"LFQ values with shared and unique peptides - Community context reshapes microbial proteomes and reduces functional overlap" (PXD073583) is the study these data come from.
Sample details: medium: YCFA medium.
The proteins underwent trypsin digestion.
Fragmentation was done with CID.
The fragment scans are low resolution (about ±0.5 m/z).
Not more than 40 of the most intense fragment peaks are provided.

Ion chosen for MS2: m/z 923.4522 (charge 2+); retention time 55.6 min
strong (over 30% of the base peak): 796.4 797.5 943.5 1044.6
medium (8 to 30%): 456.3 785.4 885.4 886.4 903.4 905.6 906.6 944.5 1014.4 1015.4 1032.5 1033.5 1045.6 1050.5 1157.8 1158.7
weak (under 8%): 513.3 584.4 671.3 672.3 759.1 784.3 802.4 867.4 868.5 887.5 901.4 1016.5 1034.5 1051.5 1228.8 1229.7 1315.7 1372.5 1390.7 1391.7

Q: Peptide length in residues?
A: The peptide is 18 residues long.

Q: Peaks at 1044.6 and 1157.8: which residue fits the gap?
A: The peaks are 113.2 apart, matching leucine or isoleucine (L/I) with residue mass 113.1.

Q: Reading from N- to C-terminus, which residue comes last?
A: That is arginine (R).

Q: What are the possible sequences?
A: EAENSSALTFPDGAPIAR, very strong, 99%

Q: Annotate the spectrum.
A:
* 456.3 = y_4+
* 513.3 = b_5-H2O+
* 584.4 = y_6+
* 671.3 = b_7-H2O+
* 672.3 = b_7-NH3+
* 759.1 = y_15++
* 784.3 = b_8-H2O+
* 785.4 = b_8-NH3+
* 796.4 = y_8+
* 797.5 = y_8+ 13C
* 802.4 = b_8+
* 885.4 = b_9-H2O+
* 903.4 = b_9+
* 943.5 = y_9+
* 944.5 = y_9+ 13C
* 1032.5 = b_10-H2O+
* 1044.6 = y_10+
* 1045.6 = y_10+ 13C
* 1050.5 = b_10+
* 1051.5 = b_10+ 13C
* 1157.8 = y_11+
* 1158.7 = y_11+ 13C
* 1228.8 = y_12+
* 1229.7 = y_12+ 13C
* 1315.7 = y_13+
* 1372.5 = b_14-H2O+
* 1390.7 = b_14+
* 1391.7 = b_14+ 13C

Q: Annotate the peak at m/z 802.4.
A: mz=802.4; ion=b_8+; description=the first 8 residues (EAENSSAL), charge 1+